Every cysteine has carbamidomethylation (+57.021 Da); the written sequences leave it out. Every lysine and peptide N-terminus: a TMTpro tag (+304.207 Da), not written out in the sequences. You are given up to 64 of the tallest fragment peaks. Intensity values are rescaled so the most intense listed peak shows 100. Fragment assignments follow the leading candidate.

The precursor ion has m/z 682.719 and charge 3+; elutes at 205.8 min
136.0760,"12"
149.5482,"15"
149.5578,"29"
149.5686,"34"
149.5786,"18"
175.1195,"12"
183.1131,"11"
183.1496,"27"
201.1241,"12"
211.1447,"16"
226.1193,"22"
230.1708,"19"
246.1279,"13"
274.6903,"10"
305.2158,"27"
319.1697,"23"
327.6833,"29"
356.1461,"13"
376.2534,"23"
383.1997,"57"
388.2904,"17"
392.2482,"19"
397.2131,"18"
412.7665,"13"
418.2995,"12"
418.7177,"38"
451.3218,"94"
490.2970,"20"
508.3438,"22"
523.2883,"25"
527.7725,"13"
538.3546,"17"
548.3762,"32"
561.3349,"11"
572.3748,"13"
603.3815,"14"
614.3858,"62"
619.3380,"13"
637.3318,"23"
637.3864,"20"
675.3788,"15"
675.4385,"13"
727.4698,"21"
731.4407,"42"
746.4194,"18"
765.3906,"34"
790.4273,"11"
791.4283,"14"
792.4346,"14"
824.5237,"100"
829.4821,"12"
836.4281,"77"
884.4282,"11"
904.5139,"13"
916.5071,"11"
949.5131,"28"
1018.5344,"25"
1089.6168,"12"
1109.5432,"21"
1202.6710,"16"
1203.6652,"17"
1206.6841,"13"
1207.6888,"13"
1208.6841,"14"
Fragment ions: 451.3218 [y1], 614.3858 [y2], 727.4698 [y3], 824.5237 [y4], 412.7665 [y4 2+], 392.2482 [b1], 523.2883 [b2], 637.3318 [b3], 765.3906 [b4], 836.4281 [b5], 949.5131 [b6], 1109.5432 [b7], 136.0760 [Y immonium], 305.2158 [intact tag]
Assignment: SMNQAICIPLYK (prob. 0.99)
Modified residues: only the fixed ones | Elemental formula: C79[13C]14H154N18[15N]4O24S2 | Calculated mass: 2045.1299 Da | Intensity explained: 38% | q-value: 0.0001 | Protein match: Anaphase-promoting complex subunit 4 (Anapc4, Q91W96) | Position in protein: 547-558 | Precursor neutral mass: 2045.135 Da

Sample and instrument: Derived from Mus musculus. Digestion of the proteins employed trypsin. Spectra were acquired by HCD fragmentation; the instrument was Orbitrap Fusion.